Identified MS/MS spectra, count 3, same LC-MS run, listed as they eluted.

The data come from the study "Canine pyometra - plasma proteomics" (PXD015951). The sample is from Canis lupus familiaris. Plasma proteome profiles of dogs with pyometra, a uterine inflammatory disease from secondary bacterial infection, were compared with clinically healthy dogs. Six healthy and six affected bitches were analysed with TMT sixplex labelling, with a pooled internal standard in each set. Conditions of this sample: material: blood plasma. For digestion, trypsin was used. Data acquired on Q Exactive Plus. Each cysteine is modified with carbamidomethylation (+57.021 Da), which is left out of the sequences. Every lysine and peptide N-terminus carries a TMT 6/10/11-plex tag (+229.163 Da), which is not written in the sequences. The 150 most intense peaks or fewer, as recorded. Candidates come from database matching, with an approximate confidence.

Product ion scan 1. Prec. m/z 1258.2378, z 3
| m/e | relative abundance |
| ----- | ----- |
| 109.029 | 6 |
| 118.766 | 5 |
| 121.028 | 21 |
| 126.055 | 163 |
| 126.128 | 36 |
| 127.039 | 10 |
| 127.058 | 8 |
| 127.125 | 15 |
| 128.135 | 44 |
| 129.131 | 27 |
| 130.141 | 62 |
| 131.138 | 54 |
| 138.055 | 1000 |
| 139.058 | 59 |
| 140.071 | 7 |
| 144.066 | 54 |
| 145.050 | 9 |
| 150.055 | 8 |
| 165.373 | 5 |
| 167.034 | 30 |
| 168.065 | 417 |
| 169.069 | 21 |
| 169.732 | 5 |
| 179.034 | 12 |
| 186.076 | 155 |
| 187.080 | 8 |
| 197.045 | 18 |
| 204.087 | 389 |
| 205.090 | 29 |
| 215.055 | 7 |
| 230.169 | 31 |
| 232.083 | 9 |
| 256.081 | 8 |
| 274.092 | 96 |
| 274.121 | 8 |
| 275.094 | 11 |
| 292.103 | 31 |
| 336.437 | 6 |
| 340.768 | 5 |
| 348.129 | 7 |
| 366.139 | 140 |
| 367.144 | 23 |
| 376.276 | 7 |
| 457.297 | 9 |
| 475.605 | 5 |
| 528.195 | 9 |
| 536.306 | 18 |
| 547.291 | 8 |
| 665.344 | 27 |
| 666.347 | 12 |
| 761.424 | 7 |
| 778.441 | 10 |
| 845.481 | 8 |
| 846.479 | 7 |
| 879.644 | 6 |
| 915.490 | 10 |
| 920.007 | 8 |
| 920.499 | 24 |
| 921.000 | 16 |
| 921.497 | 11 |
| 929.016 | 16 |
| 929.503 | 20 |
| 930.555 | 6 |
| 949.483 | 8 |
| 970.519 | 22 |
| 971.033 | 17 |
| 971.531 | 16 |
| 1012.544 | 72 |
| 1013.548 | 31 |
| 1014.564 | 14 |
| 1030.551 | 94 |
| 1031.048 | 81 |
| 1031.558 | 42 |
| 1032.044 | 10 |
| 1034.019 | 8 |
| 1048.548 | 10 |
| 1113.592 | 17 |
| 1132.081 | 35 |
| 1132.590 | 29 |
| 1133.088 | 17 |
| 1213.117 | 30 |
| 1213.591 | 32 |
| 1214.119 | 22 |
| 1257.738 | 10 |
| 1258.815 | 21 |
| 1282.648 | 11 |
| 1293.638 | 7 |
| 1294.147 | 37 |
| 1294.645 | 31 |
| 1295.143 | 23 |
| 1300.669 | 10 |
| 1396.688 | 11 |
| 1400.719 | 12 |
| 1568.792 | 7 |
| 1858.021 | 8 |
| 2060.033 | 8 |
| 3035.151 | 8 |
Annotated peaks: reporter 126.13; reporter 127.13; reporter 128.14; reporter 129.13; reporter 130.14; reporter 131.14; HexNAc fragment 138.06; HexNAc fragment iso1 139.06; HexNAc fragment 144.07; HexNAc-2H2O 168.07; HexNAc-2H2O iso1 169.07; HexNAc-H2O 186.08; HexNAc-H2O iso1 187.08; HexNAc 204.09; HexNAc iso1 205.09; cleaved tag 230.17; NeuAc-H2O 274.09; NeuAc-H2O iso1 275.09; NeuAc 292.10; HexHexNAc 366.14; HexHexNAc iso1 367.14; y2 536.31; y3 665.34; y3 iso1 666.35; Y0^2+ 929.02; y6 1012.54; y6 iso1 1013.55; Y1^2+ 1030.55; Y1^2+ iso1 1031.05; Y1^2+ iso2 1031.56; y7 1113.59; Y2^2+ 1132.08; Y2^2+ iso1 1132.59; Y2^2+ iso2 1133.09; Y3^2+ 1213.12; y8-NH3 1282.65; Y4^2+ 1294.15; Y4^2+ iso1 1294.65; Y4^2+ iso2 1295.14; y9 1400.72
Peptide candidates:
- N(+1913.68)LTWTPHIECK picked at isotope +2 | high
Molecular formula: C151[13C]8H254N24[15N]2O75S
Calculated monoisotopic mass: 3769.6791 Da
Explained intensity: 81%
Measured neutral mass: 3771.692 Da (M+2 peak)
Order taken from the database: N1-L2, T3-W4, P6-I8, C10-K11

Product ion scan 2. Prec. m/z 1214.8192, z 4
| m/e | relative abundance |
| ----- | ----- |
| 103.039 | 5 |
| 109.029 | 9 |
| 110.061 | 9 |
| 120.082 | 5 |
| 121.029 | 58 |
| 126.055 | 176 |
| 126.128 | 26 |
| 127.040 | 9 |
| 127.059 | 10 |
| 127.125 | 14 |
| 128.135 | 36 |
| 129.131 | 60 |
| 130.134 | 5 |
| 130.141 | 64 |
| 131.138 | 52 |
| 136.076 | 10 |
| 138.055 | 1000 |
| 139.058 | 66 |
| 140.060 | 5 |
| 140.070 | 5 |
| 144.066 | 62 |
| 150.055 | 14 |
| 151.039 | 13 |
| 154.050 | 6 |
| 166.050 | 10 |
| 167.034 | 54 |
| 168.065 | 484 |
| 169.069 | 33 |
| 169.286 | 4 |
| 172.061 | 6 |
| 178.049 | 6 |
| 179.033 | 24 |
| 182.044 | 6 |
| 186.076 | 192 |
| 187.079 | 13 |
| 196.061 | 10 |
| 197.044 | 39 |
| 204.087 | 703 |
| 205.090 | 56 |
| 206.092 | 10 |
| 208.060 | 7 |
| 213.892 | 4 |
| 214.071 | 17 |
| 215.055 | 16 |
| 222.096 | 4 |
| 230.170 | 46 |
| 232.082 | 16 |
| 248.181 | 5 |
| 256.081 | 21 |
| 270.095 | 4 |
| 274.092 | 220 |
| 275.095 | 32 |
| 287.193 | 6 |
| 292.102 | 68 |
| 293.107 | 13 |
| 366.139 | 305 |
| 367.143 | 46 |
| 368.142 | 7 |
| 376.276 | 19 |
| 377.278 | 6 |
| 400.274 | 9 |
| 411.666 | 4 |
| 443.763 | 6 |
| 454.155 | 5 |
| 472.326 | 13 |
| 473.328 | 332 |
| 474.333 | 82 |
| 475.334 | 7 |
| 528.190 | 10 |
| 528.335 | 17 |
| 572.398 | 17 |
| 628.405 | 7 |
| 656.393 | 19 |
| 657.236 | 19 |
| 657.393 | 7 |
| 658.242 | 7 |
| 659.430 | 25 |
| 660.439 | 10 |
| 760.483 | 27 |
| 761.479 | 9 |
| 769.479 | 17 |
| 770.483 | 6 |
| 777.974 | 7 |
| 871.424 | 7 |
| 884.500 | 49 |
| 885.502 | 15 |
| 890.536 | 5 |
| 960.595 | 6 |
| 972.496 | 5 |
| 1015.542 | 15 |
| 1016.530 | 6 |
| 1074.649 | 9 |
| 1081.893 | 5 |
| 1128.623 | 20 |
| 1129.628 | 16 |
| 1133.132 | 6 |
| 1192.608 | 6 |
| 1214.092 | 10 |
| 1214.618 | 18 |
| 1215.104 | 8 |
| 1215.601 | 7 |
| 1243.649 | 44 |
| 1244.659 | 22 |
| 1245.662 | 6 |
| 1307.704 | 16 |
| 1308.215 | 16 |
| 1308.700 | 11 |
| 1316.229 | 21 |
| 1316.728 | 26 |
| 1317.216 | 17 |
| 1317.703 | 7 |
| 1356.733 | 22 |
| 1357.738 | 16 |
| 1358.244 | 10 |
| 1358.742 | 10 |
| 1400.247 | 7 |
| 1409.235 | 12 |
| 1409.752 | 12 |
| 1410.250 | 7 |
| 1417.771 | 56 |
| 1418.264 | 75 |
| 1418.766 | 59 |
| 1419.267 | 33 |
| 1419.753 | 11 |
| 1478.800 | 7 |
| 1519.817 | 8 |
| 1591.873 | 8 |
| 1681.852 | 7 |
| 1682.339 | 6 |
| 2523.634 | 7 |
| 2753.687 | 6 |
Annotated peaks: reporter 126.13; reporter 127.13; reporter 128.14; reporter 129.13; reporter 130.13; reporter 130.14; reporter 131.14; HexNAc fragment 138.06; HexNAc fragment iso1 139.06; HexNAc fragment iso2 140.06; HexNAc fragment 144.07; HexNAc-2H2O 168.07; HexNAc-2H2O iso1 169.07; HexNAc-H2O 186.08; HexNAc-H2O iso1 187.08; HexNAc 204.09; HexNAc iso1 205.09; HexNAc iso2 206.09; cleaved tag 230.17; HexHexNAc 366.14; HexHexNAc iso1 367.14; y1 376.28; y1 iso1 377.28; y2 473.33; y2 iso1 474.33; y2 iso2 475.33; b3 528.34; y3 572.40; b4 656.39; b4 iso1 657.39; y4 659.43; y4 iso1 660.44; y5 760.48; b5 769.48; b5 iso1 770.48; b6 884.50; b6 iso1 885.50; b7 1015.54; b8 1128.62; b8 iso1 1129.63; b9 1243.65; b9 iso1 1244.66; b9 iso2 1245.66; Y0^2+ 1316.23; Y0^2+ iso1 1316.73; b10 1356.73; b10 iso1 1357.74; b10 iso2 1358.74; Y1^2+ 1417.77; Y1^2+ iso1 1418.26; Y1^2+ iso2 1418.77; Y1^2+ iso3 1419.27
Peptide candidates:
- GLQQLDMLDLSNNSLTSVPK plus an N-glycan near 2223 Da; its composition is open, taking the precursor as the M+2 isotope peak | high
Measured neutral mass: 4855.248 Da

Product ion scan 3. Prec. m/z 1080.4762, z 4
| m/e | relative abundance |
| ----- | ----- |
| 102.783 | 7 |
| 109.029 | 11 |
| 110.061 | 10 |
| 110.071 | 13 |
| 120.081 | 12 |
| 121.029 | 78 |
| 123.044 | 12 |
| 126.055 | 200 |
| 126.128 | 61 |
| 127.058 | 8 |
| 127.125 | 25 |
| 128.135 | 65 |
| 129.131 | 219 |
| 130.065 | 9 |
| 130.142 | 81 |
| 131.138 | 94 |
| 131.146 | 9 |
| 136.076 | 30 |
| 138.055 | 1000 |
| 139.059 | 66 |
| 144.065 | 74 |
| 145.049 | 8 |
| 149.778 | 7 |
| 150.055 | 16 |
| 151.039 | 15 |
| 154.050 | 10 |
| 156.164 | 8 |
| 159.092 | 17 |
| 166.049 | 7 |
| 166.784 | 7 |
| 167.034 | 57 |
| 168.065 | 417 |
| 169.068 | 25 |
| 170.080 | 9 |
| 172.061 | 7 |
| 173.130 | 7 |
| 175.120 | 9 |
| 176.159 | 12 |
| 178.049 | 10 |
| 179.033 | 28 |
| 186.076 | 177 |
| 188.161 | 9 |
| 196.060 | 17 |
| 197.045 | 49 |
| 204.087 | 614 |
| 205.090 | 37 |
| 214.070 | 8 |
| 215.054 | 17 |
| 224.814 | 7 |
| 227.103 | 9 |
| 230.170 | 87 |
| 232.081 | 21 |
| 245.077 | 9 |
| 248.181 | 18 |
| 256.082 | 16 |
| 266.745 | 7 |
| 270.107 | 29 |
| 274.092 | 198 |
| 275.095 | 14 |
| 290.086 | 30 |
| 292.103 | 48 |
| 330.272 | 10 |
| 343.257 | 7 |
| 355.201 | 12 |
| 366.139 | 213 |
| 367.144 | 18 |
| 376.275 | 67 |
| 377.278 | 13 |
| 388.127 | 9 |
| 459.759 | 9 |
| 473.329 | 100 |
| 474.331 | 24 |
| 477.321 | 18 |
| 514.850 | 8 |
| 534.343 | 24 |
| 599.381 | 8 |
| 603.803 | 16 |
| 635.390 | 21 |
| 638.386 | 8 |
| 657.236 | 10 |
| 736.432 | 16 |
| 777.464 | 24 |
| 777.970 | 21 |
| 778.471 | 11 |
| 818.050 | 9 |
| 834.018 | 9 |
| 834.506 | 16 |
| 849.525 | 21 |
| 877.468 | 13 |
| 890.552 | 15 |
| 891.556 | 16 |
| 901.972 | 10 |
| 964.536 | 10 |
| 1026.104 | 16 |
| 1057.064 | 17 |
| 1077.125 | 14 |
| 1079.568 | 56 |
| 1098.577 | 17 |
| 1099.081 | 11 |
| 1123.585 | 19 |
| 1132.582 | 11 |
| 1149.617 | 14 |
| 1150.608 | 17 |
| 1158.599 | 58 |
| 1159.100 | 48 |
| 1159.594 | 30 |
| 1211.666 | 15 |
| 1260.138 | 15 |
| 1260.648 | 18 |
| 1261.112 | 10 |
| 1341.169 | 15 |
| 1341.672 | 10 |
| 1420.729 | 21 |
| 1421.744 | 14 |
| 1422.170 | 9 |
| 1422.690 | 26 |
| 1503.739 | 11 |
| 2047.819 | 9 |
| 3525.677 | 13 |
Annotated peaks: immonium F 120.08; reporter 126.13; reporter 127.13; reporter 128.14; reporter 129.13; reporter 130.14; reporter 131.14; reporter 131.15; HexNAc fragment 138.06; HexNAc fragment iso1 139.06; HexNAc fragment 144.07; immonium W 159.09; HexNAc-2H2O 168.07; HexNAc-2H2O iso1 169.07; HexNAc-H2O 186.08; HexNAc 204.09; HexNAc iso1 205.09; cleaved tag 230.17; NeuAc-H2O 274.09; NeuAc-H2O iso1 275.10; NeuAc 292.10; HexHexNAc 366.14; HexHexNAc iso1 367.14; y1 376.28; y1 iso1 377.28; y2 477.32; y3 534.34; y4 635.39; y5 736.43; y6 849.53; y7 964.54; Y0^2+ 1057.06; y8 1150.61; Y1^2+ 1158.60; Y1^2+ iso1 1159.10; Y1^2+ iso2 1159.59; Y2^2+ 1260.14; Y2^2+ iso1 1260.65; Y3^2+ 1341.17; Y3^2+ iso1 1341.67
Peptide candidates:
- GN(+2204.77)QTWFWDLTTGTK picked at isotope +1 | high
Molecular formula: C176[13C]8H283N27[15N]2O88
Calculated monoisotopic mass: 4316.8770 Da
Explained intensity: 73%
Measured neutral mass: 4317.876 Da (M+1 peak)
Order taken from the database: G1-F6